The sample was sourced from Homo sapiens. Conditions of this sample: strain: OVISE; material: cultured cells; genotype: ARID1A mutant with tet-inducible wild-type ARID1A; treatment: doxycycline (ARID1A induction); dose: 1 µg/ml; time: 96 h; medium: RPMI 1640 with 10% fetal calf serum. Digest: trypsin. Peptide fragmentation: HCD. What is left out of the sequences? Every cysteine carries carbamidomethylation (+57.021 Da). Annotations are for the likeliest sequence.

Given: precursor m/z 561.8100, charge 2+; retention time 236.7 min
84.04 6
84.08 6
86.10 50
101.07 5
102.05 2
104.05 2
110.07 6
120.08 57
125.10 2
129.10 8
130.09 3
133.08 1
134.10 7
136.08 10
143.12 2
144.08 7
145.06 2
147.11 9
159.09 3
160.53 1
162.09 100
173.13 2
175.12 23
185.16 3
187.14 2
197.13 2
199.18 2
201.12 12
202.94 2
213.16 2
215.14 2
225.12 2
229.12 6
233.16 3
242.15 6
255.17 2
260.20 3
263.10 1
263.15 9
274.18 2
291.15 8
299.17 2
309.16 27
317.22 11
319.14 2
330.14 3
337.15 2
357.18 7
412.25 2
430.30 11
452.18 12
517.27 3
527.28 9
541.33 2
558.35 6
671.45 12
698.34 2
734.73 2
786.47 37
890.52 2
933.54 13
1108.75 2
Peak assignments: y1 at 147.11 | y2 at 260.20 | y3 at 317.22 | y4 at 430.30 | y5 at 558.35 | y6 at 671.45 | y7 at 786.47 | y8 at 933.54 | b2 at 337.15 | b3 at 452.18 | y1-H2O at 129.10 | y1-NH3 at 130.09 | y5-NH3 at 541.33 | b2-H2O at 319.14 | a1 at 162.09 | a2 at 309.16 | int(DI-CO) at 201.12 | int(DI) at 229.12 | int(IQ) at 242.15 | int(FD) at 263.10 | int(QLG) at 299.17 | int(DIQ) at 357.18 | int(IQLG) at 412.25 | imm. Q-NH3 at 84.04 | imm. K-NH3 at 84.08 | imm. L/I at 86.10 | imm. Q at 101.07 | imm. F at 120.08
Match: [Acetyl]-FFDIQLGIK [confident]
Modifications: acetylation on the N-terminus | Formula: C55H83N11O14 | Calculated mass: 1121.6121 Da | Precursor mass error: -5.9 ppm | Share of listed intensity explained: 76% | Protein match: Mammalian ependymin-related protein 1 (EPDR1, Q9UM22) | Residues: 191-199